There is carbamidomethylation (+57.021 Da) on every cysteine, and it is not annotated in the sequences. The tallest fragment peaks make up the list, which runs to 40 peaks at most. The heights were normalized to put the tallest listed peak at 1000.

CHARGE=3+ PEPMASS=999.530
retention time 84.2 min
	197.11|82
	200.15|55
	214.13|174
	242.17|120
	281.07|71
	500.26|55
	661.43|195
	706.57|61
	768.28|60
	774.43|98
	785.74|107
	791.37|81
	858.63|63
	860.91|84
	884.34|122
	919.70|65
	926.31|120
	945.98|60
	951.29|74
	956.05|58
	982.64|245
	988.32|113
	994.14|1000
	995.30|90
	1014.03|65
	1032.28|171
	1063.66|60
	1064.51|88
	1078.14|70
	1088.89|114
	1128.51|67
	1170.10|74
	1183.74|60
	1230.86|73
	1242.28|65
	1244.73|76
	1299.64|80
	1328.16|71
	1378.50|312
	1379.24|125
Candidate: QITGVDLDKFLPTPNINLDKIPECQK (good)
Chemical formula: C133H218N34O42S
Calculated monoisotopic mass: 2995.5689 Da
Backbone bonds with an ion: 8 of 25
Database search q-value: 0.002
Source protein: Manganese catalase (cat, A0A1S1P8D3)
Position in protein: 199-224
Neutral mass: 2995.568 Da
Order not shown by the fragments: Q1-I2, T3-G4, V5-D8, F10-L11, P12-I16, N17-K20, P22-K26
Fragment annotation: 214.13 [a(2)], 242.17 [b(2)], 661.43 [y(5)], 774.43 [y(6)], 860.91 [y(22)-18^3 or y(22)-17^3], 884.34 [y(15)^2], 1014.03 [y(17)^2], 1078.14 [y(18)^2], 1230.86 [b(11)], 1244.73 [y(10)], 1299.64 [y(22)^2], 1378.50 [y(24)^2]

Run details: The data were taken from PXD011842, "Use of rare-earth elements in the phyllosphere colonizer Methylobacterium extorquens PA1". The sample originates from Methylorubrum extorquens PA1. Experimental condition: strain: PA1; material: bacterial cells. The digestion used trypsin. Precursors were fragmented using HCD; instrument: Orbitrap Fusion. Fragments were measured at unit resolution, so match them within 0.5 m/z.